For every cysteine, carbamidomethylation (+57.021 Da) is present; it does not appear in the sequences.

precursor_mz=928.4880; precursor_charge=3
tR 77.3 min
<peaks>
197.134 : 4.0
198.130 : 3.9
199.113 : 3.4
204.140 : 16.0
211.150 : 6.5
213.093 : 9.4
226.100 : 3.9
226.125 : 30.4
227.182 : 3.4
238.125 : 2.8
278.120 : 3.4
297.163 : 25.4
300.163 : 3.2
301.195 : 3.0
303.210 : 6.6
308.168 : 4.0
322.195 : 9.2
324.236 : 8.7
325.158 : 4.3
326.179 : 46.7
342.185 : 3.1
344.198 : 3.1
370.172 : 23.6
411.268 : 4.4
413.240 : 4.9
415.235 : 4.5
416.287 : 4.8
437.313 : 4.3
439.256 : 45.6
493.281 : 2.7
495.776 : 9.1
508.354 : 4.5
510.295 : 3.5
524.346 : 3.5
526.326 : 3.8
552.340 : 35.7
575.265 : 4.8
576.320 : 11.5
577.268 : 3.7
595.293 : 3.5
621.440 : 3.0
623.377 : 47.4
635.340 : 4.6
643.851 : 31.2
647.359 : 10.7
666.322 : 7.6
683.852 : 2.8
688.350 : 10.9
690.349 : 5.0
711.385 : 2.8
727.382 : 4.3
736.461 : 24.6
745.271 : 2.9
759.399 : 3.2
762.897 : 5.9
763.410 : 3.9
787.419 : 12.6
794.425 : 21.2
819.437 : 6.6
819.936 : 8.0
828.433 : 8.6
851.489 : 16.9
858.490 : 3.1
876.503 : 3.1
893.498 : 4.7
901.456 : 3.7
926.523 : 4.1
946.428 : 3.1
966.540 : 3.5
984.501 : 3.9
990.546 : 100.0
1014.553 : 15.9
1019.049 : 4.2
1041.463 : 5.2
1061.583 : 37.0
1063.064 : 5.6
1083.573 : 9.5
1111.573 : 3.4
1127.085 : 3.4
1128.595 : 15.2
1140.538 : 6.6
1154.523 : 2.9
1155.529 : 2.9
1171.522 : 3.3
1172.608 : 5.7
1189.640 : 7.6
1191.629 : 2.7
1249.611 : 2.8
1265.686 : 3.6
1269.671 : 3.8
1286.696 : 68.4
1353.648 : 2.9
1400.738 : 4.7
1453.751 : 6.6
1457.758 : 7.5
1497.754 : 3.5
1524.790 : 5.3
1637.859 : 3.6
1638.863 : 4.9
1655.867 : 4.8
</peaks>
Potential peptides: {"DPILLALDYNPTGNPQAPVFACLVGK": "firm, 99%"}
Elemental formula: C127H199N31O37S
Precursor mass error: +2.1 ppm
Cleavages seen: 18 of 25
Source protein: Peptidase B (pepB, Q7N231)
Taxon: Photorhabdus laumondii
Order taken from the database: D1-L4, P11-T12, L23-K26
Peak assignments: 344.20 internal PVF, 370.17 internal NPTG, 411.27 a4+, 413.24 internal LALD, 415.24 internal APVF, 416.29 y4+, 437.31 internal PILL, 439.26 b4+, 493.28 internal PQAPV, 495.78 y9++, 508.35 internal PILLA, 524.35 a5+, 552.34 b5+, 575.27 internal PVFAC, 576.32 y5+, 595.29 internal PTGNPQ, 621.44 internal PILLAL, 623.38 b6+, 635.34 y12-NH3++, 643.85 y12++, 647.36 y6+, 688.35 internal PVFACL, 736.46 b7+, 794.43 y7+, 828.43 y16++, 851.49 b8+, 893.50 y8+, 990.55 y9+, 1014.55 b9+, 1061.58 y10+, 1111.57 b10-NH3+, 1128.60 b10+, 1172.61 y11-NH3+, 1189.64 y11+, 1269.67 y12-NH3+, 1286.70 y12+, 1400.74 y13+, 1457.76 y14+, 1497.75 b14+, 1637.86 y16-H2O+, 1638.86 y16-H2O+ isotope, 1655.87 y16+
Likely also present: VSTDEESGQTIIAGMGELHLDVLVDR (3+), giving 966.54 y8+, 1265.69 y11+, 1453.75 y13+, 1524.79 y14+

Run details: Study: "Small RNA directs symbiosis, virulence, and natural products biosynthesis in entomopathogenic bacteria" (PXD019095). Sample source (organism): Photorhabdus laumondii. Enzyme used for proteolysis: trypsin. These spectra were measured on Q Exactive.